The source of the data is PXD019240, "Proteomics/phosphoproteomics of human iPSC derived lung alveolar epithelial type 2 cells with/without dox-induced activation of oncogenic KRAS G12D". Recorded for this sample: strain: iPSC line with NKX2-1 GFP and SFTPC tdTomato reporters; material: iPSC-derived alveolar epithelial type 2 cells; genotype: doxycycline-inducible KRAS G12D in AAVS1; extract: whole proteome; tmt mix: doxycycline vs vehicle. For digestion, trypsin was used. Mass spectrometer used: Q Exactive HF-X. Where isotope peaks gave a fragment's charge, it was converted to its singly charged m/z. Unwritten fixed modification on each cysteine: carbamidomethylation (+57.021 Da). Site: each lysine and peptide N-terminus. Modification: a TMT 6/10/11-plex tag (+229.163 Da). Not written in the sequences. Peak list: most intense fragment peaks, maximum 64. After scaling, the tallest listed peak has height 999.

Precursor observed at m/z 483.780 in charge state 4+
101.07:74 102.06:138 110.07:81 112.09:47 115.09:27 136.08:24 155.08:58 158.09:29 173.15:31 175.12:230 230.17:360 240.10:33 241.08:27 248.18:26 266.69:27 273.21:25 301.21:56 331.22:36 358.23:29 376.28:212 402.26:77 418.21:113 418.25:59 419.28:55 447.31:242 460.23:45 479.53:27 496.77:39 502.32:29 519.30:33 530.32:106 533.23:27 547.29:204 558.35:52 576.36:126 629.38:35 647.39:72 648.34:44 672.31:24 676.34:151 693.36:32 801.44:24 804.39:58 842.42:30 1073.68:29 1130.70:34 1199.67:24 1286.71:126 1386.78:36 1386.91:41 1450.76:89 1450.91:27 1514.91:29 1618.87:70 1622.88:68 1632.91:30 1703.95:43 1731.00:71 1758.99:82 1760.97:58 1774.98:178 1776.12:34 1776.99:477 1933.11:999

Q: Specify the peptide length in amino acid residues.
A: 13 amino acid residues.

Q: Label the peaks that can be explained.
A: 175.12 -> y1, 418.21 -> y3, 533.23 -> y4, 301.21 -> b1, 402.26 -> b2, 530.32 -> b3, 629.38 -> b4, 1073.68 -> b6, 1130.70 -> b7, 1514.91 -> b10, 158.09 -> y1-NH3, 672.31 -> y5-NH3, 842.42 -> y7-NH3, 1199.67 -> y8-NH3, 1286.71 -> y9-NH3, 273.21 -> a1, 502.32 -> a3, 479.53 -> p-NH3++++, 101.07 -> Q immonium, 102.06 -> E immonium, 112.09 -> R-NH3 immonium, 230.17 -> tag ion

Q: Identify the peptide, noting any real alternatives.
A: ATQVSKGIRDNER, almost certain

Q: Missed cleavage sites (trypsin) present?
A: Yes; the enzyme missed 2, after K6 and R9.